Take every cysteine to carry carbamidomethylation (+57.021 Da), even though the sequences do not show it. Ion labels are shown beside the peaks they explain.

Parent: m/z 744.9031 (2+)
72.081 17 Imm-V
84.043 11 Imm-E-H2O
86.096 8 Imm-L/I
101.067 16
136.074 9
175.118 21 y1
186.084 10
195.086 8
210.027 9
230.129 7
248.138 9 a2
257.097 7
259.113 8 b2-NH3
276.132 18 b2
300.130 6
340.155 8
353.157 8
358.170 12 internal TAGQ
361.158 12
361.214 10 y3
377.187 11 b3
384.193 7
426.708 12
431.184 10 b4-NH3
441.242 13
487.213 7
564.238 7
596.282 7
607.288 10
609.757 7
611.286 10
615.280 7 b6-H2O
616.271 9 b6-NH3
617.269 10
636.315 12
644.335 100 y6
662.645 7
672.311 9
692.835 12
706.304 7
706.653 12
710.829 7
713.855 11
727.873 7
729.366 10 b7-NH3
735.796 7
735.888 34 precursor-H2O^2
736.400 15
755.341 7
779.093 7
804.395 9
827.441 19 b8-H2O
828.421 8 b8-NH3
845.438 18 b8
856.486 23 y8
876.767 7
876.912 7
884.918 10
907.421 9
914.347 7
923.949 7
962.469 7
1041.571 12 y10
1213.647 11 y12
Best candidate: QFTAGQLVPGEVSR - 90%
Mods: none; Monoisotopic mass: 1487.7732 Da; Bonds covered: 7 of 13; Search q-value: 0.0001; Protein: DUF4352 domain-containing protein (HFX_0588, I3R253); Taxon: Haloferax mediterranei; Neutral mass: 1487.792 Da; Residues the ladder does not order: Q1-F2, G5-Q6, L7-V8, P9-E11, V12-S13

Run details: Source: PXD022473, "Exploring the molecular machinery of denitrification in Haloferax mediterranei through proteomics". The sample was taken from Haloferax mediterranei ATCC 33500. Recorded for this sample: strain: R-4 (ATCC 33500); material: membrane fraction (detergent micelles); genotype: wild type; treatment: anaerobic with 50 mM nitrate (denitrifying); time: 6 days anaerobic incubation; medium: 20% salt water with 0.5% yeast extract; extract: Triton X-100 solubilised membrane proteins; method: reversed-phase peptide LC, positive ESI QTOF, Auto MS/MS. Digestion enzyme: trypsin. Fragmentation used: CID.